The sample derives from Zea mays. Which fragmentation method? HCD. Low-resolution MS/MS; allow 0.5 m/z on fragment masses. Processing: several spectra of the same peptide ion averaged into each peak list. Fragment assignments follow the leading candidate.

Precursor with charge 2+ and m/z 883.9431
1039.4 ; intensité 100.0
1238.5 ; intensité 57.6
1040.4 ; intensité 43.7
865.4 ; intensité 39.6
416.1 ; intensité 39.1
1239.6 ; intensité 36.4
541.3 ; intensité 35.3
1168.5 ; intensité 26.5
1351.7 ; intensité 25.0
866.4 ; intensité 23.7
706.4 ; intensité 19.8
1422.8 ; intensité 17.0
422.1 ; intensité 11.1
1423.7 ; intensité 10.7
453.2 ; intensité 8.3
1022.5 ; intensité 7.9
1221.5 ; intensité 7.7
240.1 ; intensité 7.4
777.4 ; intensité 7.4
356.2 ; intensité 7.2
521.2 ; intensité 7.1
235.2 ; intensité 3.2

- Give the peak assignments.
  422.1 y3 +SC[+57.0215]R; 706.4 y6 +VNA; 1039.4 y9 +HPV; 1238.5 y11 +AQ; 1351.7 y12 +L; 1422.8 y13 +A; 777.4 y14^2 +M; 416.1 b5; 865.4 b9; 1022.5 y9-NH3; 1221.5 y11-NH3; 866.4 b9 13C; 1040.4 y9 13C; 1239.6 y11 13C; 1423.7 y13 13C

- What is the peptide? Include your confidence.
  * AAAMALAQHPVVNASC[+57.0215]R | confident

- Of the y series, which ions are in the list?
  y3, y6, y9, y11, y12, y13 and y14.